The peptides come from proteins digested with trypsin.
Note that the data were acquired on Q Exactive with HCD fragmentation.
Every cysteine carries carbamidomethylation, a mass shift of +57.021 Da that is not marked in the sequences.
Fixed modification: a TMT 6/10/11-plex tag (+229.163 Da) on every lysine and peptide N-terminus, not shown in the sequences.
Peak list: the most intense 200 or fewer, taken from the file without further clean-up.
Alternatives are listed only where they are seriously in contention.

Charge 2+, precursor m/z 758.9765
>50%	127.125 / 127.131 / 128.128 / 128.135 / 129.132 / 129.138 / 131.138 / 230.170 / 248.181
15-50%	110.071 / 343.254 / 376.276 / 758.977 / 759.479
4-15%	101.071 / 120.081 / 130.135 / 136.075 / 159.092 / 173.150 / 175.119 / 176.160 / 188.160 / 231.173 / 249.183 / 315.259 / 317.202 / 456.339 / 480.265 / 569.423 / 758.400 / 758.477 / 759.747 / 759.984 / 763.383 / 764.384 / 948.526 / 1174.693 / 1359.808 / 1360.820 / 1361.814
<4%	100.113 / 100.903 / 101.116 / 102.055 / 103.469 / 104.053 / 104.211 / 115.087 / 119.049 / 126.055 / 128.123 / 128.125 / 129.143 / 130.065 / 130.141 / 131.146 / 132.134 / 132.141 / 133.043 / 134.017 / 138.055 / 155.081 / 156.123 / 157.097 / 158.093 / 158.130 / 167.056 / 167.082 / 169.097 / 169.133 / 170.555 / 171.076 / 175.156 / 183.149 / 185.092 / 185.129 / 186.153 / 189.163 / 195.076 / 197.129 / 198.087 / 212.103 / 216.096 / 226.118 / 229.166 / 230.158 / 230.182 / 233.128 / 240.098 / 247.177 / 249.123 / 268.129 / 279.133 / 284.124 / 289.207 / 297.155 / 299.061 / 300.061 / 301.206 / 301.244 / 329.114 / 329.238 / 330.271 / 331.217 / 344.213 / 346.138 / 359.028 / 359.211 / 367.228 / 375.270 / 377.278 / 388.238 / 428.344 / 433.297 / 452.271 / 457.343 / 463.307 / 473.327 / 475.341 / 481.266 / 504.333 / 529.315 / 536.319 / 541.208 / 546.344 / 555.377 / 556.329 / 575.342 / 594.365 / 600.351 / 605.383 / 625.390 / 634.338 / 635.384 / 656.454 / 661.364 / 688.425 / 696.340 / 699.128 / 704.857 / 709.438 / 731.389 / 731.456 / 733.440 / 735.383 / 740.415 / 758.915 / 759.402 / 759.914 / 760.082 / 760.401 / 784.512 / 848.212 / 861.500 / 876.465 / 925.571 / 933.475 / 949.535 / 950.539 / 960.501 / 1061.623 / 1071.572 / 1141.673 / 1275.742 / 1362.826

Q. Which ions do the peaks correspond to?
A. 128.135 reporter | 128.128 reporter | 131.138 reporter | 127.125 reporter | 127.131 reporter | 129.132 reporter | 129.138 reporter | 230.170 whole tag | 758.977 p 2+ | 759.479 p 2+ 13C | 376.276 y1 | 343.254 b1 | 456.339 b2 | 315.259 a1 | 759.984 p 2+ 13C2 | 130.135 reporter | 231.173 whole tag 13C | 569.423 b3 | 948.526 y6 | 101.071 imm Q | 1174.693 y8 | 504.333 y2 | 949.535 y6 13C | 130.141 reporter | 605.383 y3 | 1061.623 y7 | 457.343 b2 13C | 861.500 y5 | 656.454 b4 | 733.440 y4 | 377.278 y1 13C | 428.344 a2 | 367.228 y4 2+ | 129.143 reporter | 128.123 reporter | 784.512 b5 | 128.125 reporter | 950.539 y6 13C2 | 132.141 reporter 13C | 1141.673 b8 | 131.146 reporter

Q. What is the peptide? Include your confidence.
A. LLISQQTQK 0.99